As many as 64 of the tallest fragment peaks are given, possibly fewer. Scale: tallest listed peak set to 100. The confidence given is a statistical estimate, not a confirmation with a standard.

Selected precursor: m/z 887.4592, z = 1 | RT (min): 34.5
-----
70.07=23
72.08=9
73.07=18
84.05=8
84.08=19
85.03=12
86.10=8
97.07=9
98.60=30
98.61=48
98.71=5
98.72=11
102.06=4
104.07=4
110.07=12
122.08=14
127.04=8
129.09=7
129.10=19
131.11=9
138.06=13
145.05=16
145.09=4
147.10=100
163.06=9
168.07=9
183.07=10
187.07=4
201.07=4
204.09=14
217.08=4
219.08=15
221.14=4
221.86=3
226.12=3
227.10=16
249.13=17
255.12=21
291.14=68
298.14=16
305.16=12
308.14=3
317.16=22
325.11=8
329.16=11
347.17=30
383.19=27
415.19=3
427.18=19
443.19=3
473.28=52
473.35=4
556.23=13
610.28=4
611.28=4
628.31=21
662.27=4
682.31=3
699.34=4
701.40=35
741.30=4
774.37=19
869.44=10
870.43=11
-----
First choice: GEVEGRAGL
Certainty: very high
Modifications: none
Molecular formula: C36H62N12O14
Calculated monoisotopic mass: 886.4508 Da
Bond coverage: 4 of 8
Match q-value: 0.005
Identified fragments:
immonium V 72.08
immonium E-H2O 84.05
immonium L/I 86.10
immonium E 102.06
b2 187.07
b4 415.19
y5 473.28
b6-NH3 611.28
b6 628.31
b7-NH3 682.31
b7 699.34
y7 701.40
p-NH3 870.43

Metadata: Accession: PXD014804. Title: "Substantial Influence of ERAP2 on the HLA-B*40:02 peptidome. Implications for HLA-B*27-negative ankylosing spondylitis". Species of origin: Homo sapiens. Experimental condition: strain: HMy2.C1R transfected with HLA-B*40:02; material: B lymphoblastoid cells; extract: HLA class I-bound peptides (W6/32 immunoaffinity, acid elution). Protease treatment was omitted before the peptides were measured. Tandem mass spectra were obtained on Q Exactive by means of HCD fragmentation.